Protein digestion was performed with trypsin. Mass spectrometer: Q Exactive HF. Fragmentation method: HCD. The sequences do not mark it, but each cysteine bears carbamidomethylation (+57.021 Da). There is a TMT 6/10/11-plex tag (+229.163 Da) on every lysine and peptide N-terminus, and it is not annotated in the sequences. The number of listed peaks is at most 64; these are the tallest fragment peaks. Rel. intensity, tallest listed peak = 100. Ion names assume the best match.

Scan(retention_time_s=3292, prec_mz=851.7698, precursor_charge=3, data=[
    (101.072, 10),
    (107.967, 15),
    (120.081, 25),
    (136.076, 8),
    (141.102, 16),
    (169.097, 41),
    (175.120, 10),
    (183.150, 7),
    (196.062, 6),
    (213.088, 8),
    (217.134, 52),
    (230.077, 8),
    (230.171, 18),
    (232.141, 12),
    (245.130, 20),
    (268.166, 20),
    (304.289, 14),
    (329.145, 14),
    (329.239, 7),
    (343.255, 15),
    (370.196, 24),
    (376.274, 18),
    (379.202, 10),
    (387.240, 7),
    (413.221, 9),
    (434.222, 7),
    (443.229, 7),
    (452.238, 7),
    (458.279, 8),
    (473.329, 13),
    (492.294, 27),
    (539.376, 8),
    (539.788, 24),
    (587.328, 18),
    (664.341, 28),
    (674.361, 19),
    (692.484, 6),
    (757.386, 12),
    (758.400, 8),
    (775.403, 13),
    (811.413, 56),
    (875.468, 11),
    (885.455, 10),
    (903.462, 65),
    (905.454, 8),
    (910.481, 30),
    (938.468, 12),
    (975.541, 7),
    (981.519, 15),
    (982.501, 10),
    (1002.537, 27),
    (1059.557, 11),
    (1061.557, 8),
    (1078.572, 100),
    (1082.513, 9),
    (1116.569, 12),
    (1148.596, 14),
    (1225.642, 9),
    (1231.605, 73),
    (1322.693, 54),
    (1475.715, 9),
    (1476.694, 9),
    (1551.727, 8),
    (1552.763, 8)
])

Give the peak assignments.
y10 (1078.572), b10 (1231.605), b6 (903.462), y7 (811.413), y12 (1322.693), internal PF-CO (217.134), internal PA (169.097), y8 (910.481), y6 (664.341), b7 (1002.537), y4 (492.294), immonium F (120.081), y10++ (539.788), internal PAV (268.166), internal PF (245.130), b4 (674.361), whole tag (230.171), b3 (587.328), internal PA-CO (141.102), y9 (981.519), internal VGGD (329.145), b5 (775.403), y2 (232.141), b9 (1116.569), b5-H2O (757.386), a6 (875.468), b8 (1059.557), b6-H2O (885.455), y1 (175.120), immonium Q (101.072), b12 (1475.715), y11 (1225.642), internal PFPA (413.221), y10-NH3 (1061.557), internal DP (213.088), internal GGD (230.077), b2 (458.279), b1 (329.239)

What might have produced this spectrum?
VEESTQVGGDPFPAVFGDFLGR, confident

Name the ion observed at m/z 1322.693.
The signal at m/z 1322.693 is annotated y12: the last 12 residues (PFPAVFGDFLGR), charge 1+.

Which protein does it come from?
Filamin-C (Flnc, D3ZHA0), residues 2208 to 2229 (shared; other genes: 1).